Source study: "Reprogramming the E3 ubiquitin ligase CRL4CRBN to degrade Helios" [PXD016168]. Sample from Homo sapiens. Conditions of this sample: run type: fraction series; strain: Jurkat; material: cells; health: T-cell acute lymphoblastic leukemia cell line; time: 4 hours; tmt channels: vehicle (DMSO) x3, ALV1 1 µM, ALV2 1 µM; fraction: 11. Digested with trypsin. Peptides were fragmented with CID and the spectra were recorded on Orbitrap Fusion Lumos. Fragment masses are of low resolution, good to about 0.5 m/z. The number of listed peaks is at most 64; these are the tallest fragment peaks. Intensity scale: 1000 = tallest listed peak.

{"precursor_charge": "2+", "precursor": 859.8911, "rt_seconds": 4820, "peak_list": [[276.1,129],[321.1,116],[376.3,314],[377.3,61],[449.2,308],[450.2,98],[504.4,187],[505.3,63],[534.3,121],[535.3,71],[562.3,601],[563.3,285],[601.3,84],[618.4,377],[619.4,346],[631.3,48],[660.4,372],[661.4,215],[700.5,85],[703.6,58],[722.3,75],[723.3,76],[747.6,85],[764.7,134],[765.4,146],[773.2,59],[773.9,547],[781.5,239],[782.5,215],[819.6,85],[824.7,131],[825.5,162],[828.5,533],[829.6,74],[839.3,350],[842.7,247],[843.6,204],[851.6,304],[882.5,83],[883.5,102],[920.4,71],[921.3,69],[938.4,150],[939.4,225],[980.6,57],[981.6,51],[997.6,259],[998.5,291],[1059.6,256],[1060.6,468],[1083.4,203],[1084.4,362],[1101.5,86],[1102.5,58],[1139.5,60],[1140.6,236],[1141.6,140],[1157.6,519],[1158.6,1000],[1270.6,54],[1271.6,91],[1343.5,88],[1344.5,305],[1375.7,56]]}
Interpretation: [Acetyl]-MM[Oxidation]QIC[Carbamidomethyl]DTYNQK[TMT6plex] - 0.65 / [Acetyl]-M[Oxidation]MQIC[Carbamidomethyl]DTYNQK[TMT6plex] - 0.35
Species: Homo sapiens | Neutral mass: 1717.768 Da
Matched peaks (first sequence): 376.3 (y1), 504.4 (y2), 618.4 (y3), 781.5 (y4), 882.5 (y5), 997.6 (y6), 1157.6 (y7), 1270.6 (y8), 321.1 (b2), 449.2 (b3), 562.3 (b4), 722.3 (b5), 938.4 (b7), 1101.5 (b8), 1343.5 (b10), 601.3 (y3-NH3), 980.6 (y6-NH3), 1139.5 (y7-H2O), 1140.6 (y7-NH3), 920.4 (b7-H2O), 1083.4 (b8-H2O), 1084.4 (b8-NH3), 534.3 (a4), 377.3 (y1 isotope), 450.2 (b3 isotope), 505.3 (y2 isotope), 563.3 (b4 isotope), 1102.5 (b8 isotope), 1141.6 (y7-NH3 isotope)